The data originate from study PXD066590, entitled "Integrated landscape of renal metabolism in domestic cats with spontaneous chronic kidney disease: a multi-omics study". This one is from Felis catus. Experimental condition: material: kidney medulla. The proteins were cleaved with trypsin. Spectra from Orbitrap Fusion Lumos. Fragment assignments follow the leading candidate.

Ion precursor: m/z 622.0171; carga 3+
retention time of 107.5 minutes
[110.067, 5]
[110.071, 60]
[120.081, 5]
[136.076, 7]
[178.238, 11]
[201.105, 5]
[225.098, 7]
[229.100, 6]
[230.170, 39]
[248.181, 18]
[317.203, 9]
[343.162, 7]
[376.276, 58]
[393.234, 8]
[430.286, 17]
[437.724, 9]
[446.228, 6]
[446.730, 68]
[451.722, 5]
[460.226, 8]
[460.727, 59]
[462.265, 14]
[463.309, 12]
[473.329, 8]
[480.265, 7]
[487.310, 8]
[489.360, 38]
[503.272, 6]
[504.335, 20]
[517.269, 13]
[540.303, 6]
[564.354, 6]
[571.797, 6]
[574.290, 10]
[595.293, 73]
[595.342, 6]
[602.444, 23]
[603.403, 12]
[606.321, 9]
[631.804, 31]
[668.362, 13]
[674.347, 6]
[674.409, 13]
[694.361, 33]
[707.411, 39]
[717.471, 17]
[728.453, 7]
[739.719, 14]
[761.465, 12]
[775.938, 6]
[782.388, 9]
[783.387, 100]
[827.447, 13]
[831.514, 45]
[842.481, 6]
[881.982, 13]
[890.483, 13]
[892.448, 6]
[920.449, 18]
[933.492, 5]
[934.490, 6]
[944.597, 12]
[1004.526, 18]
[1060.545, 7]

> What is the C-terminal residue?
Lysine, written K.

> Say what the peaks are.
110.071 -> immonium H | 120.081 -> immonium F | 136.076 -> immonium Y | 230.170 -> tag ion | 343.162 -> internal IND | 376.276 -> y1 | 393.234 -> b1 | 451.722 -> b5-H2O 2+ | 460.727 -> b5 2+ | 489.360 -> y2 | 517.269 -> b6 2+ | 540.303 -> b2 | 574.290 -> b7 2+ | 602.444 -> y3 | 631.804 -> b8 2+ | 668.362 -> b3 | 717.471 -> y4 | 783.387 -> b4 | 831.514 -> y5 | 892.448 -> a5 | 920.449 -> b5 | 944.597 -> y6

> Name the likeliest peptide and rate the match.
- (+229.16)-YFQDHINDIIK(+229.16) 99%

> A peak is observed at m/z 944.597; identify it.
m/z 944.597 is labelled y6, which refers to the last 6 residues (INDIIK), charge 1+.

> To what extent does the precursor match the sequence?
The calculated value is m/z 622.0172, and the resulting error is -0.1 ppm.